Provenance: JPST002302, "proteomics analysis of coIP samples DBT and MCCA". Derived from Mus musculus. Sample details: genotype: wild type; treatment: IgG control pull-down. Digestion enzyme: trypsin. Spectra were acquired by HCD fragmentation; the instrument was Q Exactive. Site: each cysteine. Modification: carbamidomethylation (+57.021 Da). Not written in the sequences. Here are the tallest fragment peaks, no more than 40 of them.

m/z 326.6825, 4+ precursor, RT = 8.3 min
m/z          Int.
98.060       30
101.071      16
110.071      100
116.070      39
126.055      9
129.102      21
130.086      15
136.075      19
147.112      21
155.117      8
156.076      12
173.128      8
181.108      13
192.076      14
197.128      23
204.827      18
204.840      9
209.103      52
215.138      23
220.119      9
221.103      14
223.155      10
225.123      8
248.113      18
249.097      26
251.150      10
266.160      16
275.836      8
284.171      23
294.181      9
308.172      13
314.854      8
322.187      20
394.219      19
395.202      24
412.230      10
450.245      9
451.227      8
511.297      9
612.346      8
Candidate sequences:
1. [Acetyl]-TVAHIQTVQHK | strong
Monoisotopic mass: 1302.7044 Da
Error: -2.7 ppm
Matched intensity: 67%
Bond coverage: 6 of 10
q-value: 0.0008
Protein match: Long-chain specific acyl-CoA dehydrogenase, mitochondrial (Acadl, P51174)
Position in protein: 323-333
Protein's organism: Mus musculus
Order taken from the database: T1-H4, I5-Q6
Fragment annotation: 147.112 [y1], 284.171 [y2], 412.230 [y3], 511.297 [y4], 612.346 [y5], 451.227 [b4], 129.102 [y1-H2O], 130.086 [y1-NH3], 266.160 [y2-H2O], 394.219 [y3-H2O], 395.202 [y3-NH3], 225.123 [b2-H2O], 116.070 [a1], 215.138 [a2], 181.108 [internal AH-CO], 209.103 [internal AH], 223.155 [internal HI-CO], 251.150 [internal HI], 308.172 [internal VAH], 322.187 [internal AHI], 450.245 [internal AHIQ], 101.071 [immonium Q], 110.071 [immonium H]